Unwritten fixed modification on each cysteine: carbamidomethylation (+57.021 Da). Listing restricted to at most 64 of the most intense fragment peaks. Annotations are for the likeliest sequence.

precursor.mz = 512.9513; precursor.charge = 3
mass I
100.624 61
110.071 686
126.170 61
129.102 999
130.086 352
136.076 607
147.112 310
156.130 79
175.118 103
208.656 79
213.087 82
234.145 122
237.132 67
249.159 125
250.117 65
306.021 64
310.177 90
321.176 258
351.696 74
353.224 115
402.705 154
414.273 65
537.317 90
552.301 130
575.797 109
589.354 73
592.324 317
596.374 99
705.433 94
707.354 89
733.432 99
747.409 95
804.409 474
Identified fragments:
- y1, 147.112
- y2, 234.145
- y3, 321.176
- y6, 592.324
- y7, 707.354
- y8, 804.409
- y8^2, 402.705
- b4^2, 249.159
- b5, 596.374
- b6, 733.432
- b10^2, 552.301
- y1-H2O, 129.102
- y1-NH3, 130.086
- y11-H2O^2, 575.797
- internal PD, 213.087
- internal VH, 237.132
- Imm-H, 110.071
Possible sequences:
  (+27.99)-VLKQVHPDTGISSK (0.85)
  another sequence or form (0.15)
PTMs: formylation on the N-terminus; Precursor error: +0.9 ppm; Explained intensity: 71%

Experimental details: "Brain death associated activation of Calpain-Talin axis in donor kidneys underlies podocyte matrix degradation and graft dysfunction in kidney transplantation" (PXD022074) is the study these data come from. Sample species: Homo sapiens. Sample conditions: run type: fraction series; material: kidney cortex biopsy, pooled; fraction: gel slice 22. Protein cleavage by trypsin. MS instrument: Q Exactive HF.